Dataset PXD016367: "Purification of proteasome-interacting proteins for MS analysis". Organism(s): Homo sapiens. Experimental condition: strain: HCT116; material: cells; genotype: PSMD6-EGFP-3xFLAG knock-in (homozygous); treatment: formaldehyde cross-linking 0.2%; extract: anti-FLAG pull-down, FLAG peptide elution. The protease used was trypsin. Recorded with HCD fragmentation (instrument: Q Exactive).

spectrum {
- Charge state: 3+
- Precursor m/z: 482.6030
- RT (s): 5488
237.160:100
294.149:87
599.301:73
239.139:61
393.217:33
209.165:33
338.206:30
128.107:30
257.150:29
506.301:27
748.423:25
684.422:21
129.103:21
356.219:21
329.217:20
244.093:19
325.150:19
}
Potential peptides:
#1 [Acetyl]-ITVNEVELLVM[Oxidation]K, good, 90%
Modifications: acetylation on the N-terminus and oxidation on M11 | Theoretical neutral mass: 1444.7847 Da | Precursor mass error: +1.7 ppm | Backbone bonds with an ion: 7 of 11 | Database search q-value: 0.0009 | Protein's organism: Homo sapiens | Order taken from the database: I1-T2, N4-E5, E7-L8, M11-K12
Matched peaks: 128.11 a1, 129.10 y1-H2O, 239.14 b2-H2O, 244.09 internal NE, 257.15 b2, 294.15 y2, 329.22 y3-CH4SO, 338.21 b3-H2O, 356.22 b3, 393.22 y3, 506.30 y4, 599.30 b5, 748.42 y6